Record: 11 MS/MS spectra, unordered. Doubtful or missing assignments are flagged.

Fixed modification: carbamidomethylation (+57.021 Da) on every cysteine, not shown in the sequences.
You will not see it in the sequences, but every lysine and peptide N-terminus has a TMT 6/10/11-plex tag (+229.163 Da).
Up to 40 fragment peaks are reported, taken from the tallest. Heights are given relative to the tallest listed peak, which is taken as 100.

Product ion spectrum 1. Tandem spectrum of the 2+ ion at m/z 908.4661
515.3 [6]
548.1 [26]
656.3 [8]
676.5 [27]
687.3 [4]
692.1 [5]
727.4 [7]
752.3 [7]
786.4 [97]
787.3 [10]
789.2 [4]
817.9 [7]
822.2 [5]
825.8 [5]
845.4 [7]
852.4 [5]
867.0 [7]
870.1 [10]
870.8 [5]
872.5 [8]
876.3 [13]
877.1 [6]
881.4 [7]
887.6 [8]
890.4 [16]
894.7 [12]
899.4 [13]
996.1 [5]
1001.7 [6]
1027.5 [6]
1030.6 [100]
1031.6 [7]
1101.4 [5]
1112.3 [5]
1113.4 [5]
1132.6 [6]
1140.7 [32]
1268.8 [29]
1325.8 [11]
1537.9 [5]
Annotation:
y5	548.1
y6	676.5
y8	876.3
y10	1030.6
b5	687.3
b6	786.4
b9	1027.5
b10	1140.7
b11	1268.8
b12	1325.8
b14	1537.9
p-H2O++	899.4
b6 isotope	787.3
y8 isotope	877.1
y10 isotope	1031.6
Top candidate: GLGTEVPGSLQGPDPY 0.99

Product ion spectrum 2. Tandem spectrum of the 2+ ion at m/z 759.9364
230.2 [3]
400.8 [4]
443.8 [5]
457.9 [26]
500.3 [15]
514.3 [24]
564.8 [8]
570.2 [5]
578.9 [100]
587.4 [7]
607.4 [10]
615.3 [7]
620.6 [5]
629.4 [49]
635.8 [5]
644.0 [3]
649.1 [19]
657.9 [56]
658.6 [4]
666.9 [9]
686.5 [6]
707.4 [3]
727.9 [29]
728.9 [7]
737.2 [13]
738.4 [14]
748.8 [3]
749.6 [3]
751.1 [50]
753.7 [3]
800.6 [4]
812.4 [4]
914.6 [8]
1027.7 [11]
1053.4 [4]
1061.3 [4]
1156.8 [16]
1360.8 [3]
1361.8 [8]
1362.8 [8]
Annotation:
b1	587.4
b2	686.5
b3	800.6
b4	914.6
b4++	457.9
b5	1027.7
b5++	514.3
b6	1156.8
b6++	578.9
b7++	629.4
b8++	657.9
b8-H2O++	649.1
a2	658.6
p-H2O++	751.1
Top candidate: KVNNIETGW 0.99

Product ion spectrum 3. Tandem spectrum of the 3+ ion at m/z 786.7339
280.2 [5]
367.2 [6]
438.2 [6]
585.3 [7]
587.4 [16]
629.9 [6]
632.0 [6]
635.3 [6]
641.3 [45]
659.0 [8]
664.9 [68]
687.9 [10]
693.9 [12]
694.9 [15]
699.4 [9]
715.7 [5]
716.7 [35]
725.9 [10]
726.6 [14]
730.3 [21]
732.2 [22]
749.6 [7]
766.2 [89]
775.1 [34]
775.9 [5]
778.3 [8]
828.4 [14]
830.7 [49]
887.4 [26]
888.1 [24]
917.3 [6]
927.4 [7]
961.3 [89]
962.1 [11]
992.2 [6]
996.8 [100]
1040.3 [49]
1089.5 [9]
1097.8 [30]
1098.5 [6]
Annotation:
y2	280.2
y3	367.2
y4	438.2
y5	585.3
y6	699.4
y7	828.4
b9++	587.4
b11++	716.7
b12++	766.2
b13++	830.7
b15++	961.3
b16++	996.8
b17++	1040.3
a4	635.3
b14++ or b7-NH3	887.4
Top candidate: FQSAVAALREEVENFASNF 0.90

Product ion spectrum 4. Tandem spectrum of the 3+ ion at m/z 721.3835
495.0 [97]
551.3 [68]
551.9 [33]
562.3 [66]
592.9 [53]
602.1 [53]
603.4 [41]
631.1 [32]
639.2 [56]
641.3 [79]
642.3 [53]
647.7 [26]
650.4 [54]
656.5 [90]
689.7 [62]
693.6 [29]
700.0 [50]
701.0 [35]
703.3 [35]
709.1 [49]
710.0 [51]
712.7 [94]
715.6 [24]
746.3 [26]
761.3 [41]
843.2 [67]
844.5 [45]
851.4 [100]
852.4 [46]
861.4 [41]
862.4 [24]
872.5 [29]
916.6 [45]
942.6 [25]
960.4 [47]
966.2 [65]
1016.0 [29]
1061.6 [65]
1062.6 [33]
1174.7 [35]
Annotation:
y7	746.3
y8	861.4
y9	960.4
y10	1061.6
y11	1174.7
y12++	656.5
y14++	761.3
b4	641.3
b6	851.4
b7++	495.0
b8++	551.3
b11++	709.1
b16++	966.2
y9-H2O	942.6
b9++ or y17+++	602.1
y12-H2O++ or y12-NH3++	647.7
p-H2O+++	715.6
b6 isotope	852.4
y8 isotope	862.4
y10 isotope	1062.6
Top candidate: EAPNPIHLTVDTGLQN(+0.98)GR 0.95

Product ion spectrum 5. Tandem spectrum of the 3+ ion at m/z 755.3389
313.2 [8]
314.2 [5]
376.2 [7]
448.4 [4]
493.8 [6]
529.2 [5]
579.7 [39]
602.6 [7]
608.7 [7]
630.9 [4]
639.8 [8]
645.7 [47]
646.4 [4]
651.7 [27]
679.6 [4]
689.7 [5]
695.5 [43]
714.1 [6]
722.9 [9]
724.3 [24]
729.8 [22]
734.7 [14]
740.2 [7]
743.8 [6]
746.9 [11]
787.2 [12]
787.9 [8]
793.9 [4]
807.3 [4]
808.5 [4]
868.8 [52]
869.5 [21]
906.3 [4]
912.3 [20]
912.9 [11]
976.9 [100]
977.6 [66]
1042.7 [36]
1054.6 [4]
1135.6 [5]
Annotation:
y2	313.2
y4	529.2
y6	807.3
y9++	639.8
b9++	729.8
b10++	787.2
b11++	868.8
b12++	912.3
b13++	976.9
y9-H2O++	630.9
Top candidate: TTSCCFGGKDYSEMY 0.99

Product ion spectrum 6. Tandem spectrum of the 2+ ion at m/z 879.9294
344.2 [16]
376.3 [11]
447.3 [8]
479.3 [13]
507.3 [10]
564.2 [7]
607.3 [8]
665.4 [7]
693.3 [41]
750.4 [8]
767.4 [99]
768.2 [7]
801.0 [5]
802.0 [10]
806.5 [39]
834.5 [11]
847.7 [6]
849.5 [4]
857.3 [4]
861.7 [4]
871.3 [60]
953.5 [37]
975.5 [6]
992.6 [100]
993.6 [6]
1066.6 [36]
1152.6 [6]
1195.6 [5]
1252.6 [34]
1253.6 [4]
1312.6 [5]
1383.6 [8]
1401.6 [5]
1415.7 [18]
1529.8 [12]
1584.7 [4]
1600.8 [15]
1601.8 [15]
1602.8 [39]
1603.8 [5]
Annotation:
y1	376.3
y2	447.3
y3	607.3
y4	767.4
y6	953.5
y7	1066.6
y8	1195.6
y9	1252.6
y10	1415.7
b1	344.2
b2	507.3
b3	564.2
b4	693.3
b5	806.5
b7	992.6
b8	1152.6
b9	1312.6
b10	1383.6
y4-NH3	750.4
b7-NH3	975.5
a2	479.3
a4	665.4
a6	849.5
p-H2O++	871.3
b7 isotope	993.6
y9 isotope	1253.6
Top candidate: NYGELADCCAK 0.99

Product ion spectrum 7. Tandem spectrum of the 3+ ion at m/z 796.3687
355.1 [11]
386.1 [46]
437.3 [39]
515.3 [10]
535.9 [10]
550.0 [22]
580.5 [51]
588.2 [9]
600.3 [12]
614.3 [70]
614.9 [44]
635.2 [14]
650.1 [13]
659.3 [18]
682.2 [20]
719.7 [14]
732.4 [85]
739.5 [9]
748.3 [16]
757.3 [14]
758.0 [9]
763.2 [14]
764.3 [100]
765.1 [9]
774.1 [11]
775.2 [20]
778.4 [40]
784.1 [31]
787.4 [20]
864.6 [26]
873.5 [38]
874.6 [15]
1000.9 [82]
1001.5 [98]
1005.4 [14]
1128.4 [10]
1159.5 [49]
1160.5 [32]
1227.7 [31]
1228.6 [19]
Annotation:
y4	386.1
y6	588.2
y7	659.3
y10	1005.4
y12	1159.5
y12++	580.5
y15++	757.3
b2	515.3
b6	873.5
b6++	437.3
b8++	550.0
b9	1227.7
b9++	614.3
b12++	719.7
b14++	864.6
y15-H2O++	748.3
y20++ or b17++	1000.9
b6 isotope	874.6
y12 isotope	1160.5
b9 isotope	1228.6
Top candidate: RETGAEPQEPGGCEASDGPGR with an M+1 precursor 0.99

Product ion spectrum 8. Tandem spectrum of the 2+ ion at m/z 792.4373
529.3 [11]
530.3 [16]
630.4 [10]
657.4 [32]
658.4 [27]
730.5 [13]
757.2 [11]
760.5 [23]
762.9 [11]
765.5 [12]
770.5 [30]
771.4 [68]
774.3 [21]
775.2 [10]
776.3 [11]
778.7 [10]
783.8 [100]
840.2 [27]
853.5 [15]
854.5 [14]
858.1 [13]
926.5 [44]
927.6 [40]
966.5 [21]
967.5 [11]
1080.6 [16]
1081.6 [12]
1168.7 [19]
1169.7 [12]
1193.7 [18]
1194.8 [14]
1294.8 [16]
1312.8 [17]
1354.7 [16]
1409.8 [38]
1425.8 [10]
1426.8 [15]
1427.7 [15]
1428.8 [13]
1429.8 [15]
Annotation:
y8	927.6
y10	1169.7
b3	529.3
b4	657.4
b6	853.5
b7	966.5
b8	1080.6
b9	1193.7
b10	1294.8
b11	1409.8
p-H2O++	783.8
b7 isotope	967.5
b8 isotope	1081.6
b9 isotope	1194.8
Top candidate: GQNQPVLNITN(+0.98)R 0.55 / GQN(+0.98)QPVLNITNR 0.25 / GQ(+0.98)NQPVLNITNR 0.10 / GQNQ(+0.98)PVLNITNR 0.05
The peaks do not settle the modification site.

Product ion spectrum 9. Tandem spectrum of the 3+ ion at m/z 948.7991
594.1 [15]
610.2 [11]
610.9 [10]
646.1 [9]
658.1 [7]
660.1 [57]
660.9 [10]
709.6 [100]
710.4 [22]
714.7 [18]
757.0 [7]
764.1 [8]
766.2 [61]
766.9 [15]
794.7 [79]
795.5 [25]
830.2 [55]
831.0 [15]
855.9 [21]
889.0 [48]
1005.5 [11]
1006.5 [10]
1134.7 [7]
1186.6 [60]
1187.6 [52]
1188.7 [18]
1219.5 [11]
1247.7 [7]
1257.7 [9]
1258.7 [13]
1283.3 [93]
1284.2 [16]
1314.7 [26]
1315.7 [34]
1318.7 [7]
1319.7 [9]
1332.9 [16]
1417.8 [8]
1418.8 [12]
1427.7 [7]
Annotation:
y11	1186.6
y11++	594.1
y12	1257.7
y13	1314.7
y13++	658.1
y14	1427.7
y14++	714.7
y15++	764.1
b9	1219.5
b10	1318.7
b11	1417.8
b11++	709.6
b12++	766.2
b13++	794.7
b14++	830.2
b12-H2O++	757.0
y11 isotope	1187.6
Top candidate: DLNVDGFNDVVIGAPLEDDHAGAVY 0.90

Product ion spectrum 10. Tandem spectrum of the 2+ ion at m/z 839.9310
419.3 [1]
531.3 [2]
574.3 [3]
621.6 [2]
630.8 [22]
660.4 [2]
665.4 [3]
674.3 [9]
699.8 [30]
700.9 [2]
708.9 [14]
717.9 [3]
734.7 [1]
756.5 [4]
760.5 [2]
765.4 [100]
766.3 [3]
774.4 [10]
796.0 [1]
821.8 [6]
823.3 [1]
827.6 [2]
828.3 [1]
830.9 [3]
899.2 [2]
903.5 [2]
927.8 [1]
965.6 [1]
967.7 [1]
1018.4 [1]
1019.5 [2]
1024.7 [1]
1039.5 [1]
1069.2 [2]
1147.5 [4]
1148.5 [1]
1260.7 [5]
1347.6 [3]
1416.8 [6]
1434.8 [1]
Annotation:
y4	419.3
y9	1019.5
b3	531.3
b4	660.4
b6	903.5
b8	1147.5
b9	1260.7
b10	1347.6
b11-H2O	1416.8
p-H2O++	830.9
Top candidate: TSIEDQDELSSLL 0.90

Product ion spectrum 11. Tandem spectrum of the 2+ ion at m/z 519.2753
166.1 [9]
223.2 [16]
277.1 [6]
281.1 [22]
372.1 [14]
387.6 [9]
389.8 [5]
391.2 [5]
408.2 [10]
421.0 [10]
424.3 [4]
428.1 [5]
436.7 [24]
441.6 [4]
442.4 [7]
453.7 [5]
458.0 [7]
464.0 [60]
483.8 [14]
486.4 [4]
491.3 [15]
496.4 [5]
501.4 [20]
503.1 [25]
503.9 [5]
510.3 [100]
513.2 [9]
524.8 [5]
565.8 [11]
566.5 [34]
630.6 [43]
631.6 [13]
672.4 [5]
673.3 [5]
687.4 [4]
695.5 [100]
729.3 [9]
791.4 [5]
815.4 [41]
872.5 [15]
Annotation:
y1	166.1
y2	223.2
y4	408.2
y7	695.5
b3	501.4
b5	687.4
b6	815.4
b7	872.5
y4-NH3	391.2
p-H2O++	510.3
Top candidate: IGTEGQGF 0.99

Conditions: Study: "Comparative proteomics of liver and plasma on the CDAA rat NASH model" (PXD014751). The specimen is from Rattus norvegicus. Digested with trypsin. Tandem mass spectra were obtained on Orbitrap Fusion Lumos by means of CID fragmentation. Low-resolution MS/MS; allow 0.5 m/z on fragment masses.